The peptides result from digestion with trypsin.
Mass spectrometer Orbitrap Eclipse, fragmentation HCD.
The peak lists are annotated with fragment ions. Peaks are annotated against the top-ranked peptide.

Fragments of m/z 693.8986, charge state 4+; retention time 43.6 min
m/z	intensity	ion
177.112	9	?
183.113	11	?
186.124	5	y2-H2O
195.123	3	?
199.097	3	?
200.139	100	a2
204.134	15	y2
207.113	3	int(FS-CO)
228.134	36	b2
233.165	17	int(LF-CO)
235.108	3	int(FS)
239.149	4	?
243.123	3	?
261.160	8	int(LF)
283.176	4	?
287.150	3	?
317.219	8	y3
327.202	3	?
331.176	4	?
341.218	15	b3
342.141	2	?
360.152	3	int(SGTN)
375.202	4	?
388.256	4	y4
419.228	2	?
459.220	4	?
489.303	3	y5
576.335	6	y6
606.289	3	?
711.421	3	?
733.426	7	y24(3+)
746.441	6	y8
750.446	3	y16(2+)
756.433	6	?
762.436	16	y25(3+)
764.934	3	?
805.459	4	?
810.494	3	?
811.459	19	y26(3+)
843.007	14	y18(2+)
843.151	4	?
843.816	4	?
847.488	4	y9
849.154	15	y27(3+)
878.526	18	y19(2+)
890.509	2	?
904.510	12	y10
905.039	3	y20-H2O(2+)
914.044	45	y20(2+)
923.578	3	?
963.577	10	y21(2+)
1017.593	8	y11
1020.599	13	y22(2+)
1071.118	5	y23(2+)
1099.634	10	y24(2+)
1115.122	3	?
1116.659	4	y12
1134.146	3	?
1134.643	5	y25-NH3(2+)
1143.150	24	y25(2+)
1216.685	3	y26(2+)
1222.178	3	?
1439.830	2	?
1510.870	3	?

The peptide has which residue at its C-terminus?
Residue: lysine (K).

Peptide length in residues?
A total of 29 residues.

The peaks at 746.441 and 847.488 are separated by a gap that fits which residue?
Spacing 101.047 -> threonine (T), residue mass 101.048.

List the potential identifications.
NILFSGTNVAAGKARGVVIGTGLSTAIGK
Estimated confidence: confident, 99%

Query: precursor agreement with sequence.
From the calculated m/z, 693.8987, an error of -0.2 ppm follows.

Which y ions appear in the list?
y2, y3, y4, y5, y6, y8, y9, y10, y11, y12, y16, y18, y19, y20, y21, y22, y23, y24, y25, y26 and y27.

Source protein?
Calcium-transporting ATPase sarcoplasmic/endoplasmic reticulum type (SERCA, P22700), residues 206 to 234.

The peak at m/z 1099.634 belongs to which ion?
The peak at m/z 1099.634 belongs to y24(2+), i.e. the last 24 residues (GTNVAAGKARGVVIGTGLSTAIGK), charge 2+.